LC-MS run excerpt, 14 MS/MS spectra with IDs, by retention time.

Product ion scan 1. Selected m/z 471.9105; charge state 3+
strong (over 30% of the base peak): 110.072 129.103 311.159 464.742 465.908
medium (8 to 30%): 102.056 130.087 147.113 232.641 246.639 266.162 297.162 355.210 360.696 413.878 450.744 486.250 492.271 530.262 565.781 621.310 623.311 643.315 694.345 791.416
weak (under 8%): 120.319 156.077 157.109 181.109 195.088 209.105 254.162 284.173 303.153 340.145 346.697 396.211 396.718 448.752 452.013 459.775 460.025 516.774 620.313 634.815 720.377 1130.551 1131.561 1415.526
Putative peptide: RPTHEVAHMAHK, 99%
Mods: none
Formula: C60H96N22O16S
Matched intensity: 80%
Peak identities:
102.056	imm(E)
110.072	imm(H)
129.103	y1-H2O
130.087	y1-NH3
147.113	y1
181.109	int AH-CO
209.105	int AH
246.639	b4 2+
254.162	b2
266.162	y2-H2O
284.173	y2
311.159	b5 2+
340.145	int AHM
355.210	b3
360.696	b6 2+
396.211	b7 2+
464.742	b8 2+
465.908	parent-H2O 3+
486.250	y4
492.271	b4
530.262	b9 2+
565.781	b10 2+
620.313	y11-H2O 2+
621.310	b5
623.311	y5
694.345	y6
720.377	b6
791.416	b7
1130.551	b10
1131.561	b10 13C

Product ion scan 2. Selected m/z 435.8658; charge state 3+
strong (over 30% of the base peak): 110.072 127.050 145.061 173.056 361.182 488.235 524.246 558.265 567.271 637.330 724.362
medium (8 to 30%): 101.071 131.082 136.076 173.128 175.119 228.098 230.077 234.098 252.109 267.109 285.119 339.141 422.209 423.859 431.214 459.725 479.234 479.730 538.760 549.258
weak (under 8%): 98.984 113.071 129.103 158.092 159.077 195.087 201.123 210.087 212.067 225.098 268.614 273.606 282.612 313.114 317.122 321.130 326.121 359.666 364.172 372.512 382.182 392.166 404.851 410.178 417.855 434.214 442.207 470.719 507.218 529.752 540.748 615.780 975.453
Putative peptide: GDGTGGHSIYGER, 99%
Mods: none
Formula: C53H80N18O21
Matched intensity: 69%
Peak identities:
110.072	imm(H)
131.082	int GT-CO
136.076	imm(Y)
145.061	a2
158.092	y1-NH3
159.077	int GT
173.056	b2
173.128	int SI-CO
175.119	y1
195.087	int GH
201.123	int SI
212.067	b3-H2O
225.098	int HS
230.077	b3
252.109	int GGH
282.612	b7-H2O 2+
313.114	b4-H2O
339.141	int GGHS
361.182	y3
422.209	y7-H2O 2+
431.214	y7 2+
459.725	y8 2+
479.234	y9-H2O 2+
488.235	y9 2+
507.218	y4-NH3
524.246	y4
529.752	y10-H2O 2+
538.760	y10 2+
558.265	y11-H2O 2+
567.271	y11 2+
615.780	y12-H2O 2+
637.330	y5
724.362	y6

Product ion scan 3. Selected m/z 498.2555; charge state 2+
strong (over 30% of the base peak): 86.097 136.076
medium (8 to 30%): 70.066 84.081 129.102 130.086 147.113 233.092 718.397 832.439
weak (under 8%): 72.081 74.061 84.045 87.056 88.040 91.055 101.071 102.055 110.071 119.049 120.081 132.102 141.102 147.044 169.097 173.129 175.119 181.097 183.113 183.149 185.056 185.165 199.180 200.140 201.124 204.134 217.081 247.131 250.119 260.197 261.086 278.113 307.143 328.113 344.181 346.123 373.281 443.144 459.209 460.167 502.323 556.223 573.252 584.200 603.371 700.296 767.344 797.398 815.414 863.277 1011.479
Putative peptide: YNDTELIK, 99%
Mods: none
Formula: C44H70N10O16
Matched intensity: 71%
Peak identities:
74.061	imm(T)
84.045	imm(E-H2O)
84.081	imm(K-NH3)
86.097	imm(L/I)
87.056	imm(N)
88.040	imm(D)
102.055	imm(E)
129.102	y1-H2O
130.086	y1-NH3
136.076	imm(Y)
147.113	y1
217.081	int DT
250.119	a2
260.197	y2
261.086	b2-NH3
278.113	b2
328.113	int DTE-H2O
344.181	int TEL
346.123	int DTE
373.281	y3
459.209	int DTEL
460.167	int NDTE
502.323	y4
603.371	y5
718.397	y6
815.414	y7-NH3
832.439	y7

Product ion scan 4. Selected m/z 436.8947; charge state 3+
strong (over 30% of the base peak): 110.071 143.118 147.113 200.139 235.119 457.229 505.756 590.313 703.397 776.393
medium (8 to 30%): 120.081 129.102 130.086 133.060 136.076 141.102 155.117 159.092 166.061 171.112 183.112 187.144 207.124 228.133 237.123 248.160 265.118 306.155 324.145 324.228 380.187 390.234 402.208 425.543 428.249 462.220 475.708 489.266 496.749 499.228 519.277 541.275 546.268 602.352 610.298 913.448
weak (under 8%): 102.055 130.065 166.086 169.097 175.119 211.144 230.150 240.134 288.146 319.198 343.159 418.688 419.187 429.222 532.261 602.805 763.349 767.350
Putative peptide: NLAPHWAEAATK, 99%
Mods: none
Formula: C59H89N17O17
Matched intensity: 63%
Peak identities:
102.055	imm(E)
110.071	imm(H)
129.102	y1-H2O
130.086	y1-NH3
141.102	int AP-CO
147.113	y1
159.092	imm(W)
169.097	int AP
200.139	a2
207.124	int PH-CO
228.133	b2
230.150	y2-H2O
235.119	int PH
248.160	y2
306.155	int APH
319.198	y3
324.145	int HW
343.159	int AEAA
380.187	y7-NH3 2+
390.234	y4
457.229	y8 2+
496.749	y9-H2O 2+
505.756	y9 2+
519.277	y5
541.275	y10 2+
590.313	y6
776.393	y7
913.448	y8

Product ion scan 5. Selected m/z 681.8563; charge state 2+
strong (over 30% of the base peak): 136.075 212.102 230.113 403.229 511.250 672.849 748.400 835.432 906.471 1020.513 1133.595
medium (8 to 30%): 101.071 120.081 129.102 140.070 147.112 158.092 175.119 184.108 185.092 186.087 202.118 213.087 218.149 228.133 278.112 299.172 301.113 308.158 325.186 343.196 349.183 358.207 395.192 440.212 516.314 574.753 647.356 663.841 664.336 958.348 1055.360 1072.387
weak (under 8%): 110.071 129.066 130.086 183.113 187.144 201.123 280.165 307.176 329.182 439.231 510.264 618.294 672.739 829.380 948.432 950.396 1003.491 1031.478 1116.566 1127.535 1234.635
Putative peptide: QTLNAATM(ox)LGQAK, 99%
Mods: oxidation on M8
Formula: C56H99N17O20S
Matched intensity: 64%
Peak identities:
101.071	a1
129.102	y1-H2O
130.086	y1-NH3
147.112	y1
158.092	int NA-CO
186.087	int NA
201.123	y2-NH3
202.118	a2
212.102	b2-H2O
213.087	b2-NH3
218.149	y2
228.133	int LN
230.113	b2
299.172	int LNA
325.186	b3-H2O
329.182	y3-NH3
343.196	b3
403.229	y4
439.231	b4-H2O
440.212	b4-NH3
510.264	b5-H2O
511.250	b5-NH3
516.314	y5
672.849	parent-H2O 2+
829.380	b8-H2O
835.432	y8
906.471	y9
1003.491	y10-NH3
1020.513	y10
1116.566	y11-NH3
1133.595	y11
1234.635	y12

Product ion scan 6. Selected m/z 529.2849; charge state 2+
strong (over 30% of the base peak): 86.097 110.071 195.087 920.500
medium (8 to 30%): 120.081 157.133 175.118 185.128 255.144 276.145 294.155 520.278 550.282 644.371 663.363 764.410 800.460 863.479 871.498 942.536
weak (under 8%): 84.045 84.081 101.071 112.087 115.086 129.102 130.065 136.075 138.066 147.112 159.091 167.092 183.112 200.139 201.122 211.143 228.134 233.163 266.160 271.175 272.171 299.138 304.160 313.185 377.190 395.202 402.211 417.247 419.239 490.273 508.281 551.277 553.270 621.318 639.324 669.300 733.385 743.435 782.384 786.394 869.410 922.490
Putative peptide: HGVTIMFPR, 99%
Mods: none
Formula: C48H76N14O11S
Matched intensity: 71%
Peak identities:
86.097	imm(L/I)
110.071	imm(H)
112.087	imm(R-NH3)
120.081	imm(F)
167.092	a2
175.118	y1
183.112	int VT-H2O
195.087	b2
201.122	int VT
255.144	y2-NH3
266.160	a3
272.171	y2
276.145	b3-H2O
294.155	b3
377.190	b4-H2O
395.202	b4
402.211	y3-NH3
419.239	y3
490.273	b5-H2O
508.281	b5
520.278	parent-H2O 2+
550.282	y4
621.318	b6-H2O
639.324	b6
663.363	y5
764.410	y6
786.394	b7
863.479	y7
920.500	y8

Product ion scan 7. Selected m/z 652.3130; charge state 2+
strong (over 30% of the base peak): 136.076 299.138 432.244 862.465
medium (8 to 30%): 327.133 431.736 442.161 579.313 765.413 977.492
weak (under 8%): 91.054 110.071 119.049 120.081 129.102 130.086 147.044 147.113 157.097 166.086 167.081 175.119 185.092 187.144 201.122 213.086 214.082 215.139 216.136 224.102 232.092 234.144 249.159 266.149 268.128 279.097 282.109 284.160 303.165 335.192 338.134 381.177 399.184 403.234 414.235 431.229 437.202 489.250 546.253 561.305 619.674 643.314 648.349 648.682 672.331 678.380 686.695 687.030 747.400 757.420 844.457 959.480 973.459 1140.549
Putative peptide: YYDPSVFPTSK, 99%
Mods: none
Formula: C62H86N12O19
Matched intensity: 85%
Peak identities:
120.081	imm(F)
129.102	y1-H2O
130.086	y1-NH3
136.076	imm(Y)
147.113	y1
157.097	int PS-CO
167.081	int PS-H2O
185.092	int PS
213.086	int DP
216.136	y2-H2O
234.144	y2
266.149	int PSV-H2O
279.097	int YD
284.160	int PSV
299.138	a2
327.133	b2
335.192	y3
399.184	int DPSV
414.235	y4-H2O
431.229	int PSVF
431.736	y8 2+
432.244	y4
442.161	b3
489.250	y9 2+
561.305	y5-H2O
579.313	y5
678.380	y6
747.400	y7-H2O
765.413	y7
844.457	y8-H2O
862.465	y8
959.480	y9-H2O
977.492	y9
1140.549	y10

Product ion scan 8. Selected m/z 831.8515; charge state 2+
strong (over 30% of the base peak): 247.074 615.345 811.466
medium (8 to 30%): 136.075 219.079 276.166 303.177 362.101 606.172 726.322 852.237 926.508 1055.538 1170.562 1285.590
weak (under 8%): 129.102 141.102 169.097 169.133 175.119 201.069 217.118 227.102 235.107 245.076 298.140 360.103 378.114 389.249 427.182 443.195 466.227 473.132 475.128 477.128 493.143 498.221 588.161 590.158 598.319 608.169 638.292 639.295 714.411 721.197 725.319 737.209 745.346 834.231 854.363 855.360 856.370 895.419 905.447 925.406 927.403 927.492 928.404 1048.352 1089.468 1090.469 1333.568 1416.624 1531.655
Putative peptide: MDMDDEDPVPEITR, 99%
Mods: none
Formula: C67H107N17O28S2
Matched intensity: 65%
Peak identities:
175.119	y1
219.079	a2
227.102	int PE
245.076	int DE
247.074	b2
276.166	y2
360.103	b3-H2O
362.101	int DMD
378.114	b3
389.249	y3
475.128	b4-H2O
477.128	int DMDD
493.143	b4
590.158	b5-H2O
598.319	y5-NH3
608.169	b5
615.345	y5
714.411	y6
737.209	b6
811.466	y7
834.231	b7-H2O
852.237	b7
1048.352	b9
1055.538	y9
1170.562	y10
1285.590	y11
1416.624	y12
1531.655	y13

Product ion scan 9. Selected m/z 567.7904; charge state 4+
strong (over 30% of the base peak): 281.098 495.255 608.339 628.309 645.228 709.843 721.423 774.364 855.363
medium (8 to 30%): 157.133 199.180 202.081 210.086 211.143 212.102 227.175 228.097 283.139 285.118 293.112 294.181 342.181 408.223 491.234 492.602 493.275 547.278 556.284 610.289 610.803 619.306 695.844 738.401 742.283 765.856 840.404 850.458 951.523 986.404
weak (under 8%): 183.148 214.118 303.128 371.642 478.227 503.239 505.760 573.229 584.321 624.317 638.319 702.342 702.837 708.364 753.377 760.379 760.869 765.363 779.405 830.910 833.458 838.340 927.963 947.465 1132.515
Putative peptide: GSTGISIHHGPPNYELISNFK, 99%
Mods: none
Formula: C102H154N28O31
Matched intensity: 56%
Peak identities:
199.180	int LI-CO
202.081	int SN
212.102	int PN
227.175	int LI
228.097	b3-H2O
285.118	b4-H2O
293.112	int YE
294.181	y2
303.128	b4
408.223	y3
478.227	y4-NH3
495.255	y4
608.339	y5
619.306	b13-H2O 2+
628.309	b13 2+
709.843	b14 2+
721.423	y6
765.363	b15-H2O 2+
765.856	b15-NH3 2+
774.364	b15 2+
830.910	b16 2+
850.458	y7
947.465	b10

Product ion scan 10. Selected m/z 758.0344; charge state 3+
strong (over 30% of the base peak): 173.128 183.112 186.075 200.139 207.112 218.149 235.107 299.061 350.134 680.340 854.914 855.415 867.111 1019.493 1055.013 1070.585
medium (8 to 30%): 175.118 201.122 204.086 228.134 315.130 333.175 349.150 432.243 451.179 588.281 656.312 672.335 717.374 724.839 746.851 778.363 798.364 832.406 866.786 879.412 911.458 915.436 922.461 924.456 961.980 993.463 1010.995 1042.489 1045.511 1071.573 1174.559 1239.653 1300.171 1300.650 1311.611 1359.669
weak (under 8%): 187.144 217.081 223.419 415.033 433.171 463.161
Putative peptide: YADTILFHHEGGVDIGDVDAK, 99%
Mods: none
Formula: C101H150N26O34
Matched intensity: 53%
Peak identities:
200.139	y2-H2O
201.122	y2-NH3
207.112	a2
217.081	int DT
218.149	y2
235.107	b2
333.175	y3
350.134	b3
432.243	y4
433.171	b4-H2O
451.179	b4
656.312	y13 2+
717.374	y7
724.839	y14 2+
778.363	b14 2+
832.406	y8
854.914	y16 2+
855.415	y16 2+ 13C
911.458	y17 2+
961.980	y18 2+
1019.493	y19 2+
1045.511	y11
1055.013	y20 2+
1174.559	y12
1311.611	y13

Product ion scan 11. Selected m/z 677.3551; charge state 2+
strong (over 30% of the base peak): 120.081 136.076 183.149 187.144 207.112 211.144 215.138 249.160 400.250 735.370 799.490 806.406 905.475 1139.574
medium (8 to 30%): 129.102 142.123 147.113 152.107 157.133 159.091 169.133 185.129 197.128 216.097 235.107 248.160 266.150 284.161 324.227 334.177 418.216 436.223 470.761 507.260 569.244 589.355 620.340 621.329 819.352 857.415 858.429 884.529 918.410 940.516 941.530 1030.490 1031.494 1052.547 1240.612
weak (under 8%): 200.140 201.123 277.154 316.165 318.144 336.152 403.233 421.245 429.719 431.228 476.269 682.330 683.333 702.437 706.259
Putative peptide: LTSFVADIAGMTK, 99%
Mods: none
Formula: C60H100N14O19S
Matched intensity: 51%
Peak identities:
120.081	imm(F)
129.102	y1-H2O
147.113	y1
157.133	int IA-CO
185.129	int IA
187.144	a2
197.128	b2-H2O
207.112	int SF-CO
215.138	b2
235.107	int SF
248.160	y2
284.161	b3-H2O
316.165	int SFV-H2O
318.144	int TSF-H2O
334.177	int SFV
336.152	int TSF
431.228	b4-H2O
436.223	y4
507.260	y5
620.340	y6
735.370	y7
806.406	y8
905.475	y9
1052.547	y10
1139.574	y11
1240.612	y12

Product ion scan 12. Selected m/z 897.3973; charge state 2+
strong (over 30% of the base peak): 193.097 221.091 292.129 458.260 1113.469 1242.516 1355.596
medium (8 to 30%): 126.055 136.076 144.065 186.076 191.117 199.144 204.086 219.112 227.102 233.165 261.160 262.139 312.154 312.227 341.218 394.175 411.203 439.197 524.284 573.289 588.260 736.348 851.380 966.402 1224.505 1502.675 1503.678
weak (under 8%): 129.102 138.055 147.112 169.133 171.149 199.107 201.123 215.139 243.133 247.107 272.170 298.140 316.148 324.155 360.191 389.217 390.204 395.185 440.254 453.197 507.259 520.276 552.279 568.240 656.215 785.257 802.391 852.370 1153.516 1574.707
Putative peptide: GYAFIEFDDYDPVDK, 99%
Mods: none
Formula: C84H112N16O28
Matched intensity: 76%
Peak identities:
129.102	y1-H2O
136.076	imm(Y)
147.112	y1
191.117	int AF-CO
193.097	a2
215.139	int IE-CO
219.112	int AF
221.091	b2
233.165	int FI-CO
243.133	int IE
261.160	int FI
262.139	y2
292.129	b3
312.154	int DPV
390.204	int FIE
411.203	a4
439.197	b4
440.254	y4-H2O
458.260	y4
524.284	a5
552.279	b5
573.289	y5
736.348	y6
851.380	y7
966.402	y8
1113.469	y9
1224.505	y10-H2O
1242.516	y10
1355.596	y11
1502.675	y12
1503.678	y12 13C

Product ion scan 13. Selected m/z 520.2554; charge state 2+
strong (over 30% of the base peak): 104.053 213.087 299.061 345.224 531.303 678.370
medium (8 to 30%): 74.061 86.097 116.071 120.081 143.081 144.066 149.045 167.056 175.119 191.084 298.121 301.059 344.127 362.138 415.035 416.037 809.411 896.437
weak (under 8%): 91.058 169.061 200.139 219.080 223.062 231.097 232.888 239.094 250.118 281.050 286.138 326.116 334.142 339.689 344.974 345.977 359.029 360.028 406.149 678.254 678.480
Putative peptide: (ac)-TSMFWGLR, 99%
Mods: acetylation on the N-terminus
Formula: C48H70N12O12S
Matched intensity: 69%
Peak identities:
74.061	imm(T)
86.097	imm(L/I)
104.053	imm(M)
116.071	a1
120.081	imm(F)
144.066	b1
175.119	y1
191.084	int SM-CO
213.087	b2-H2O
219.080	int SM
231.097	b2
334.142	a3
339.689	y5 2+
344.127	b3-H2O
345.224	y3
362.138	b3
531.303	y4
678.370	y5
809.411	y6
896.437	y7

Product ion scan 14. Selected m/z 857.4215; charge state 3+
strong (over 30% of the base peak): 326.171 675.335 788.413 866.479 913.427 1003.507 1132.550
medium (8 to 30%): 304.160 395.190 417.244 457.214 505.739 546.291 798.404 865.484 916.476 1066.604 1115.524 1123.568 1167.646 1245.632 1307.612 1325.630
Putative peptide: PGLTQDSVDPLDSLESQIEELER, 99%
Mods: none
Formula: C108H176N28O44
Matched intensity: 80%
Peak identities:
304.160	y2
326.171	int DPL
417.244	y3
546.291	y4
675.335	y5
788.413	y6
798.404	b8
913.427	b9
916.476	y7
1003.507	y8
1115.524	y9-NH3
1123.568	b11
1132.550	y9
1245.632	y10
1307.612	b13-H2O
1325.630	b13

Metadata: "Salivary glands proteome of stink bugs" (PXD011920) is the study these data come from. Salivary glands of four mature females per species dissected, sonicated in extraction buffer, centrifuged; reduced, alkylated, 2D Clean-Up Kit, in-solution trypsin digestion; nanoLC-ESI Q Exactive Plus, positive mode. Experimental condition: material: salivary glands (mature females); extract: soluble protein, trypsin digest. Proteolysis was carried out with trypsin. Tandem mass spectra were obtained on Q Exactive Plus.